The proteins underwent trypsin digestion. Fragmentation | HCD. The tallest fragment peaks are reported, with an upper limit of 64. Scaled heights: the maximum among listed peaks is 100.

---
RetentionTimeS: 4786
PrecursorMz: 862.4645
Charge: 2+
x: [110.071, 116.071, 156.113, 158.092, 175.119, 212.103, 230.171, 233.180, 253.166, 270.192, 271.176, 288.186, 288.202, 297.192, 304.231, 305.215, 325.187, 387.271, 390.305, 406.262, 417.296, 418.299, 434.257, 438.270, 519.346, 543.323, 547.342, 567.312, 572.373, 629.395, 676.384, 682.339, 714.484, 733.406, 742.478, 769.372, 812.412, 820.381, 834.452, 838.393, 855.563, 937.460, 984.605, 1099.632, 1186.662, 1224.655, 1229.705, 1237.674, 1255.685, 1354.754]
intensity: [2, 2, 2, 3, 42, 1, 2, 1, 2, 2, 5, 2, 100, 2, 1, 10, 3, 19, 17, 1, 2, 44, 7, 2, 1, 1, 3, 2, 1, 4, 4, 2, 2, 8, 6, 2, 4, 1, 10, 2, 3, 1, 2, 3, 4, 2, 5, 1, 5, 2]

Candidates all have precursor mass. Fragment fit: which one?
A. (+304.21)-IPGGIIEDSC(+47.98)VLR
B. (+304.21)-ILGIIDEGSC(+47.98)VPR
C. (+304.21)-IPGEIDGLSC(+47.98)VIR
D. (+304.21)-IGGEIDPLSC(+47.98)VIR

A, sequence (+304.21)-IPGGIIEDSC(+47.98)VLR. b and y ions with a match: 11 for A, 2 for B, 7 for C and 6 for D.

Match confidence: probable, 90%
Identified fragments: {"158.092": "y(1)-NH3", "175.119": "y(1)", "212.103": "PGG internal", "270.192": "y(2)-H2O", "271.176": "y(2)-NH3", "288.202": "y(2)", "305.215": "cleaved tag", "325.187": "PGGI internal", "387.271": "y(3)", "390.305": "a(1)", "418.299": "b(1)", "438.270": "PGGII internal", "567.312": "PGGIIE internal", "572.373": "b(3)", "629.395": "b(4)", "714.484": "a(5)", "742.478": "b(5)", "855.563": "b(6)", "984.605": "b(7)", "1099.632": "b(8)", "1186.662": "b(9)"}